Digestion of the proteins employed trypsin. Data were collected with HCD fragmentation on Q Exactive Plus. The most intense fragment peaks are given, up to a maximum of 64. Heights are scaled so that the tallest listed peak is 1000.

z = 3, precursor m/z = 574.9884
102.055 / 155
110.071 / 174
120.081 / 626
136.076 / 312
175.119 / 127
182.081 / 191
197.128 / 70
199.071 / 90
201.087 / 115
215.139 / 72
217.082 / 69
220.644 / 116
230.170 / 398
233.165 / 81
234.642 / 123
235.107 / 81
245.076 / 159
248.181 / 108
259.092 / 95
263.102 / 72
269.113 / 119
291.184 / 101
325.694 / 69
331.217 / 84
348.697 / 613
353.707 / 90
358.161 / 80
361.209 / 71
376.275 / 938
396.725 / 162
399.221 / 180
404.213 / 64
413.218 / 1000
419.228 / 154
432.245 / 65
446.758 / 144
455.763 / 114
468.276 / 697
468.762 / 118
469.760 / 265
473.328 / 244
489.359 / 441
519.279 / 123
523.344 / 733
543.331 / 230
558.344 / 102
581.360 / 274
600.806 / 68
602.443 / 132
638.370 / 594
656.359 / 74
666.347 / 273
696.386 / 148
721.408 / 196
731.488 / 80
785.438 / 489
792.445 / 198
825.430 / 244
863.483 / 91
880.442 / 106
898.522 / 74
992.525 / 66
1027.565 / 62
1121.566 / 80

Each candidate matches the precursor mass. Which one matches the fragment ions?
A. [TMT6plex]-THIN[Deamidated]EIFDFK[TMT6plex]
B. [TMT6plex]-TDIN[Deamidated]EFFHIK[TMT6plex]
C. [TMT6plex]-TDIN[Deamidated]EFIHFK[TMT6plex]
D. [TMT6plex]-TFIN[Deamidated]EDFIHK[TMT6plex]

A fits best.

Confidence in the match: very strong
Matched peaks: 102.055 (imm E), 110.071 (imm H), 120.081 (imm F), 217.082 (internal N[Deamidated]E-CO), 230.170 (cleaved tag), 234.642 (b2²⁺), 235.107 (internal FD-CO), 245.076 (internal N[Deamidated]E), 263.102 (internal FD), 291.184 (b3²⁺), 331.217 (b1), 348.697 (b4²⁺), 358.161 (internal IN[Deamidated]E), 376.275 (y1), 404.213 (b5-H2O²⁺), 413.218 (b5²⁺), 419.228 (y8³⁺), 468.276 (b2), 469.760 (b6²⁺), 523.344 (y2), 581.360 (b3), 600.806 (b8²⁺), 638.370 (y3), 696.386 (b4), 785.438 (y4), 825.430 (b5), 898.522 (y5), 1027.565 (y6)